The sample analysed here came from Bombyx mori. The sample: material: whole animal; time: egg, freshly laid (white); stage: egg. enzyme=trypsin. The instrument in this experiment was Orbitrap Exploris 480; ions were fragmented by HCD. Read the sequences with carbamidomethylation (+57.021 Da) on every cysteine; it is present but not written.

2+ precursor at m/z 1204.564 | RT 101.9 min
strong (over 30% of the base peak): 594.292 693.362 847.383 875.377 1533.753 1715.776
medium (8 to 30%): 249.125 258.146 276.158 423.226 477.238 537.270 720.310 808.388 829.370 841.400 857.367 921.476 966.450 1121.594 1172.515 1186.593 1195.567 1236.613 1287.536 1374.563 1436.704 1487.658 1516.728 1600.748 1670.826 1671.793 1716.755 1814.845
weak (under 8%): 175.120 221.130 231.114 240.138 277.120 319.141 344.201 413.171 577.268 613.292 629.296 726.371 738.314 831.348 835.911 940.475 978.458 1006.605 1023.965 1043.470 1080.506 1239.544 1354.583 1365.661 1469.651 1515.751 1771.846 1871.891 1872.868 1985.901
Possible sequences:
1) FTIDCTHPAEDSILDVGNFEK, probability 0.99
Calculated monoisotopic mass: 2407.1002 Da
Matched intensity: 84%
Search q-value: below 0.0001
Protein match: Large ribosomal subunit protein eL22 (RpL22, Q5UAR7)
Protein's organism: Bombyx mori
Precursor neutral mass: 2407.113 Da
Order not shown by the fragments: F1-T2, E20-K21
Explained peaks:
276.158: y_2
423.226: y_3
537.270: y_4
594.292: y_5
693.362: y_6
808.388: y_7
921.476: y_8
1121.594: y_10
1236.613: y_11
1365.661: y_12
1436.704: y_13
1533.753: y_14
1670.826: y_15
835.911: y_15++
1771.846: y_16
966.450: y_17++
1023.965: y_18++
1080.506: y_19++
249.125: b_2
477.238: b_4
738.314: b_6
875.377: b_7
1043.470: b_9
1172.515: b_10
1287.536: b_11
1374.563: b_12
1487.658: b_13
1600.748: b_14
1715.776: b_15
1814.845: b_16
1985.901: b_18
258.146: y_2-H2O
577.268: y_5-NH3
1515.751: y_14-H2O
1516.728: y_14-NH3
231.114: b_2-H2O
344.201: b_3-H2O
720.310: b_6-H2O
857.367: b_7-H2O
1469.651: b_13-H2O
221.130: a_2
847.383: a_7
1195.567: precursor-H2O++
277.120: FE internal
319.141: GNF internal
413.171: PAED internal
613.292: PAEDSI internal